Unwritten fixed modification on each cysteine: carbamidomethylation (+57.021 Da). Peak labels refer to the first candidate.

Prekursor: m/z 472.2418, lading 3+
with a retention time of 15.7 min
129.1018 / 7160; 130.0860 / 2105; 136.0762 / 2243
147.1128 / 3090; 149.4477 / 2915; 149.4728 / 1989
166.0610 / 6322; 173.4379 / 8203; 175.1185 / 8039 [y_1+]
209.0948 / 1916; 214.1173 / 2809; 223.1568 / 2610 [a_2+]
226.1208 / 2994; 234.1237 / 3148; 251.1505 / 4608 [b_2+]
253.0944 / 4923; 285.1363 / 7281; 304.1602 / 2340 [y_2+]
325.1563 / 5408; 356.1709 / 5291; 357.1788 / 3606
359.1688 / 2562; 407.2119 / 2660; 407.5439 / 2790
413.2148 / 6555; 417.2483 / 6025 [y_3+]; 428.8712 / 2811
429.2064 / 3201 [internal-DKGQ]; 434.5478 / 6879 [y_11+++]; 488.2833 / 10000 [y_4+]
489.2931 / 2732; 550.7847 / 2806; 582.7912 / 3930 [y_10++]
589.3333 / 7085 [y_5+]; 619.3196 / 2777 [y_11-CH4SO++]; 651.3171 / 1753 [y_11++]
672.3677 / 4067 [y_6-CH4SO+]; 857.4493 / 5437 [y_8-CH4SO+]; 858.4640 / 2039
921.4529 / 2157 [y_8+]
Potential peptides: {"IHDKGQM[+15.9949]TALER": "99%"}
PTMs: oxidation on M7
Elemental formula: C58H99N19O20S
Theoretical neutral mass: 1413.7034 Da
Matched intensity: 42%
Bond coverage: 8 of 11
Protein match: Glutaconyl-CoA decarboxylase subunit alpha (gcdA, D5RC23)
Location: 54-65

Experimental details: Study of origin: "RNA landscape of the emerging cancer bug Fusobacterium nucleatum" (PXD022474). organism=Fusobacterium nucleatum subsp. nucleatum ATCC 23726. Proteins alkylated, acetone precipitated and trypsin digested; peptides desalted and analysed by nano LC-MS/MS on an Orbitrap Fusion with PicoView ion source. For digestion, trypsin was used. Fragment spectra were generated by HCD and measured on Orbitrap Fusion.